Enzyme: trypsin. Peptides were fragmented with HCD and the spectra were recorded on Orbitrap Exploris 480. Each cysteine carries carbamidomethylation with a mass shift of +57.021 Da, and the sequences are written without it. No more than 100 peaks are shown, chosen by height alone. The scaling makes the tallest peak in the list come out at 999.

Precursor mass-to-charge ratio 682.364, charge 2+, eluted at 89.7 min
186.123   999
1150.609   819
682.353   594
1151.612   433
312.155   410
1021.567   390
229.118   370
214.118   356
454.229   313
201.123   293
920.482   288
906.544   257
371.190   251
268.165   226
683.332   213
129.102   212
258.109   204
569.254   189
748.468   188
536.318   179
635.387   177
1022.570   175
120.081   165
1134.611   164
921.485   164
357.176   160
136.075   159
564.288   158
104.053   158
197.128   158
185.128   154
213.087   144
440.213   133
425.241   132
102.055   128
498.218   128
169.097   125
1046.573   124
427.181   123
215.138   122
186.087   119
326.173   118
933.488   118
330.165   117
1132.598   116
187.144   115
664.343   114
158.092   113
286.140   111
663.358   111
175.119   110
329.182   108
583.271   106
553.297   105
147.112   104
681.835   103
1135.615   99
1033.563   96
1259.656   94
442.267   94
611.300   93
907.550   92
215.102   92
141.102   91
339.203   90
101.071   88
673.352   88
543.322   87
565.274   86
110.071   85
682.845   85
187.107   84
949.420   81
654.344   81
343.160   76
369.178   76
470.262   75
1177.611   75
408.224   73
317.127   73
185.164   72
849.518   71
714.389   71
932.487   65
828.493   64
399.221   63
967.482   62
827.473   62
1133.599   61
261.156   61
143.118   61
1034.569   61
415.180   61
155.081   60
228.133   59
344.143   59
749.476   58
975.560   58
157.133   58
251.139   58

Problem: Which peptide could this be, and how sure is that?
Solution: NVEDGTLVTLFR [99%]

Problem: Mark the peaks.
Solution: 102.055 -> Imm-E | 120.081 -> Imm-F | 158.092 -> y1-NH3 | 175.119 -> y1 | 186.123 -> a2 | 214.118 -> b2 | 343.160 -> b3 | 344.143 -> internal-VED | 536.318 -> y4 | 635.387 -> y5 | 673.352 -> precursor-H2O^2 | 748.468 -> y6 | 749.476 -> y6 isotope | 849.518 -> y7 | 906.544 -> y8 | 907.550 -> y8 isotope | 1021.567 -> y9 | 1022.570 -> y9 isotope | 1132.598 -> y10-H2O | 1133.599 -> y10-H2O isotope | 1150.609 -> y10 | 1151.612 -> y10 isotope

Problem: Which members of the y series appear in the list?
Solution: y1, y4, y5, y6, y7, y8, y9 and y10.

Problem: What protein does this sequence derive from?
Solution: AhpC/TSA family protein (EAJ06_18175, A0A4Q5HC51, Bacteroides intestinalis), residues 31 to 42; the same sequence is also encoded elsewhere (other genes: 1).